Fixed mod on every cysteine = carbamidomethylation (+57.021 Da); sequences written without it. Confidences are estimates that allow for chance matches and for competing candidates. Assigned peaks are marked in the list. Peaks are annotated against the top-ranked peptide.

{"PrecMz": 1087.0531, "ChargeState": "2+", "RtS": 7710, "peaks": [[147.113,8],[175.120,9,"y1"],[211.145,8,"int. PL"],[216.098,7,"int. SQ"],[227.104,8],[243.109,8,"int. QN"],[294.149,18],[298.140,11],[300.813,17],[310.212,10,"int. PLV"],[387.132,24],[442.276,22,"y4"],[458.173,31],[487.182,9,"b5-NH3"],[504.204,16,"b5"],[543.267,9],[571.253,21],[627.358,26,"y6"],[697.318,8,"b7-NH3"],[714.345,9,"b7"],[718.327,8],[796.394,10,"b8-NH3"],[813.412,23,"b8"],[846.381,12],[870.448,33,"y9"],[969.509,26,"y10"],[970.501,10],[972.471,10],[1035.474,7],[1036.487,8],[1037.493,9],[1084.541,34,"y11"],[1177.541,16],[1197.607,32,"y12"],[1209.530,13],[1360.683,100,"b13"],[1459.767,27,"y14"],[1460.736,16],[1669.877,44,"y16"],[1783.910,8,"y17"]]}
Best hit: SSSQNPLVYLDVGADGQPLGR, 0.99
Mods: none
Source protein: Peptidyl-prolyl cis-trans isomerase F, mitochondrial (Ppif, P29117)
Protein's organism: Rattus norvegicus
Observed mass: 2172.092 Da
Order taken from the database: S1-Q4, P6-L7, A14-D15, G16-Q17, P18-G20

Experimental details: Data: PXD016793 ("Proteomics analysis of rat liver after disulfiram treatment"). Sample species: Rattus norvegicus. The sample: strain: Sprague-Dawley; material: liver; treatment: none (standard diet alone); dose: 0 mg/kg body weight; medium: standard diet; time: 12 weeks. For digestion, trypsin was used. Mass spectrometer Q Exactive, fragmentation HCD.